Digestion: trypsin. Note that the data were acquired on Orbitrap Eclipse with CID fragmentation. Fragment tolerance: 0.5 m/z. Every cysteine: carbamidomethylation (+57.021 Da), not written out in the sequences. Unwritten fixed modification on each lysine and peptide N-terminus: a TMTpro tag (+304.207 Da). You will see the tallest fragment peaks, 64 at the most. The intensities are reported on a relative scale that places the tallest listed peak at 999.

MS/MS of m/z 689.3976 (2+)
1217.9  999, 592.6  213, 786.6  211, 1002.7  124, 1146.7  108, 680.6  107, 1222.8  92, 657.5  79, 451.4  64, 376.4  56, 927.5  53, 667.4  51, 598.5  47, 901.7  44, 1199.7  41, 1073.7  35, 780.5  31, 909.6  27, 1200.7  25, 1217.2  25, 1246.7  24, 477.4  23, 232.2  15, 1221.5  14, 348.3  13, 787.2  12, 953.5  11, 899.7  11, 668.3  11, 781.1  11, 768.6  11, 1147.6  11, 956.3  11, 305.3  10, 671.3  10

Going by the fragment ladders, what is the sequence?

The 2+ precursor ion, m/z 689.3976, has neutral mass 1376.781 Da.

y series | from C-terminus | start H2O + H+ (19.018):
y1 451.4: +432.4 = K(+304.21)
y2 598.5: +147.1 = F
y4 786.6: +188.1 = a gap consistent with G + M, or S + T
y5 901.7: +115.1 = D
y6 1002.7: +101.0 = T
The whole peptide (MH+) lies 375.1 above the last y ion, matching A with the terminal +304.21

The b series is read from the N-terminus and starts from a proton (1.007):
b1 376.4: +375.4 = A with the terminal +304.21
b2 477.4: +101.0 = T
b3 592.6: +115.2 = D
b5 780.5: +187.9 = a gap consistent with G + M, or S + T
b6 927.5: +147.0 = F
MH+ - H2O - last b ion: 432.3 = K(+304.21)

So far the sequence reads ATD[gap 187.9]FK, with masses in place of the unread parts.

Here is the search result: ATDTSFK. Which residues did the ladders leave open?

TS weighs 188.080, for the gap of 187.9.
Peptide mass: 1376.780 Da (calculated).

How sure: 98%
Marked peaks: 376.4 = b1 | 451.4 = y1 | 477.4 = b2 | 592.6 = b3 | 598.5 = y2 | 667.4 = y3-H2O | 668.3 = y3-H2O 13C | 680.6 = precursor-H2O++ | 780.5 = b5 | 786.6 = y4 | 901.7 = y5 | 909.6 = b6-H2O | 927.5 = b6 | 1002.7 = y6